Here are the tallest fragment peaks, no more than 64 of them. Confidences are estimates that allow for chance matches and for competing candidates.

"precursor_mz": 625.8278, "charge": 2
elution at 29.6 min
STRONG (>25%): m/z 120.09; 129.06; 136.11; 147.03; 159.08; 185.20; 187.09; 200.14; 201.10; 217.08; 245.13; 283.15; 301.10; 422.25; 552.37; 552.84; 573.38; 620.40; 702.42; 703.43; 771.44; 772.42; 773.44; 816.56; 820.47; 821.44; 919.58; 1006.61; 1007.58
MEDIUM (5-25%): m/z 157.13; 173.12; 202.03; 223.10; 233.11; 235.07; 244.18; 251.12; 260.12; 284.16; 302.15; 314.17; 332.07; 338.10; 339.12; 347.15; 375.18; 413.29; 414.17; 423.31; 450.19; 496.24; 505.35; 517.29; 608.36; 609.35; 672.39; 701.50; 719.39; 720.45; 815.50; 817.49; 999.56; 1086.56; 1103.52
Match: FPSVTVDMGAVK (99%)
Mods: none; Formula: C56H91N13O17S; Error: +2.7 ppm; Taxon: Nitrosopumilus maritimus; Precursor neutral mass: 1249.641 Da; Order not fixed by the main ion series: M8-V11
Ion assignments: 820.47: y8+ | 1006.61: y10+ | 552.37: y11++ | 245.13: b2+ | 217.08: a2+ | 147.03: y1+ | 1007.58: y10+ 13C | 129.06: y1-H2O+ | 821.44: y8+ 13C | 919.58: y9+ | 620.40: y6+ | 1086.56: b11-H2O+ or y11-NH3+ | 505.35: y5+ | 719.39: y7+ | 314.17: b3-H2O+ | 413.29: b4-H2O+ | 332.07: b3+ | 1103.52: y11+

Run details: The sample was obtained from Nitrosopumilus maritimus SCM1. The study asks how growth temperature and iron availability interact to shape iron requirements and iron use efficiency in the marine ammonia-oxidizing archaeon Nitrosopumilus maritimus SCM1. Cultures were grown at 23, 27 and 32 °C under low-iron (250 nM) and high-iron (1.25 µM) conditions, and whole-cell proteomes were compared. The protease here was trypsin. Which instrument? Orbitrap Fusion. Fragment masses are of low resolution, good to about 0.5 m/z.